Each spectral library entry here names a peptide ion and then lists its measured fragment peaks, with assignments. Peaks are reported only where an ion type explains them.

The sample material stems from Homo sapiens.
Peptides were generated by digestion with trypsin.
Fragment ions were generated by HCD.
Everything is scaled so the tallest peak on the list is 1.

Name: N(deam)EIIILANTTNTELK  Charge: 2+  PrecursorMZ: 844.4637
BEGIN PEAKS
[129.103,0.183] = y1-18
[130.087,0.084] = y1-17
[147.113,0.327] = y1
[199.181,0.227] = internal-II-28
[216.098,0.076] = internal-NT
[217.082,0.196] = a2
[227.176,0.276] = internal-II
[245.077,0.905] = b2
[330.169,0.077] = a3
[340.261,0.072] = internal-III
[358.162,1.000] = b3
[443.250,0.150] = a4
[471.244,0.485] = b4
[490.291,0.061] = y4
[556.333,0.079] = a5
[584.327,0.258] = b5
[604.328,0.059] = y5
[806.423,0.065] = y7
[920.462,0.200] = y8
[921.469,0.227] = y8 M+1
[974.466,0.058] = y9-17
[991.512,0.479] = y9
[1104.581,0.267] = y10
[1217.670,0.155] = y11
END PEAKS
P(correct): 99%

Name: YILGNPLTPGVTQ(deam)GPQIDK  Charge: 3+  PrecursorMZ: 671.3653
BEGIN PEAKS
[101.071,0.162] = imm Q
[127.087,0.148] = internal-PG-28
[129.103,0.389] = y1-18
[130.087,0.204] = y1-17
[136.076,0.710] = imm Y
[147.113,0.385] = y1
[155.082,0.604] = internal-PG
[173.128,0.186] = internal-VT-28
[183.150,0.347] = internal-PL-28
[201.123,0.170] = internal-VT
[211.145,0.315] = internal-PL
[226.119,0.364] = internal-PQ
[249.160,1.000] = a2
[254.150,0.287] = internal-PGV
[262.140,0.284] = y2
[277.155,0.416] = b2
[294.181,0.151] = internal-PLT-18
[312.191,0.291] = internal-PLT
[444.225,0.147] = y8^2
[561.305,0.374] = b5
[570.800,0.477] = y11^2
[600.338,0.225] = y5
[657.354,0.643] = y6
[754.410,0.156] = b7-17
[786.398,0.275] = y7
[887.453,0.522] = y8
[1043.537,0.168] = y10
[1140.599,0.312] = y11
END PEAKS
P(correct): 99%